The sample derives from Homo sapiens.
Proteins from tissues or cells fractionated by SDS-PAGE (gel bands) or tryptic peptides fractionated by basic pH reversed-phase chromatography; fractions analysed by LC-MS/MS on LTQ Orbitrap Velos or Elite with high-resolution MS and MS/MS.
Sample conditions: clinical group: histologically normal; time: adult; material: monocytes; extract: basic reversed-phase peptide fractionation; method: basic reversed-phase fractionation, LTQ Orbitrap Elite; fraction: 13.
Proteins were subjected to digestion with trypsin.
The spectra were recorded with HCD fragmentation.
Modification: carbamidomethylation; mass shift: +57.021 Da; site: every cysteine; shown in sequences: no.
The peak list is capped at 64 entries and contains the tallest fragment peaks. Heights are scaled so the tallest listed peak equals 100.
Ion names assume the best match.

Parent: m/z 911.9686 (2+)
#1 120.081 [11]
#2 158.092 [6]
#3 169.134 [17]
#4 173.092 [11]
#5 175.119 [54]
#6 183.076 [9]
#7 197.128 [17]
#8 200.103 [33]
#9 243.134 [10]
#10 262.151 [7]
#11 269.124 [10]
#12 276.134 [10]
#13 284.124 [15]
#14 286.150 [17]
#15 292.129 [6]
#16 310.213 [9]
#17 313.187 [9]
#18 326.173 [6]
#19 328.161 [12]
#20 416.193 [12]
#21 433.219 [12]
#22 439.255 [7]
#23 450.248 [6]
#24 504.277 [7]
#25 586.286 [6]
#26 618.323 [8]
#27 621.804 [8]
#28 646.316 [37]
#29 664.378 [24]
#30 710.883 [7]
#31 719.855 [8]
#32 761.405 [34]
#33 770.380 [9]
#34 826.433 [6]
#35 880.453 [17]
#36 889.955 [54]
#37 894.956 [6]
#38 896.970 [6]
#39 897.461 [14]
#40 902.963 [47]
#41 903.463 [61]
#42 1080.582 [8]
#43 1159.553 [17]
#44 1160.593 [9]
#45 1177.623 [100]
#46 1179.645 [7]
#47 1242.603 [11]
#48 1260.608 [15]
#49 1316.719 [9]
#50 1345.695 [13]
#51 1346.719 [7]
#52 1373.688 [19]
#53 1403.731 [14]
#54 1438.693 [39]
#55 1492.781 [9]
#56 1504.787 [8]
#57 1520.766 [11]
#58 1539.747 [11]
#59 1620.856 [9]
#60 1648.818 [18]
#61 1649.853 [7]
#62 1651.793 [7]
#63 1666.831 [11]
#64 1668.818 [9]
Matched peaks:
1177.623  y10
903.463  precursor-NH3^2
175.119  y1
902.963  precursor-H2O^2
646.316  b6
761.405  y13^2
664.378  y5
1373.688  b13
1648.818  b15
1159.553  b11
880.453  y7
286.150  y2-NH3
1260.608  b12
284.124  b3-H2O
1403.731  y12-NH3
1345.695  a13
433.219  y3-NH3
1520.766  b14
1242.603  b12-H2O
173.092  b2
120.081  Imm-F
276.134  int FQ
1160.593  y10-NH3
618.323  a6
621.804  b12-H2O^2
1504.787  y13-NH3
710.883  y12^2
158.092  y1-NH3
450.248  y3
Plausible peptides: {"ATETSRPSLSETLFQR": 0.99}
Modifications: none
Formula: C77H127N23O28
Calculated monoisotopic mass: 1821.9221 Da
Intensity explained: 60%
Organism: Homo sapiens
Measured neutral mass: 1821.923 Da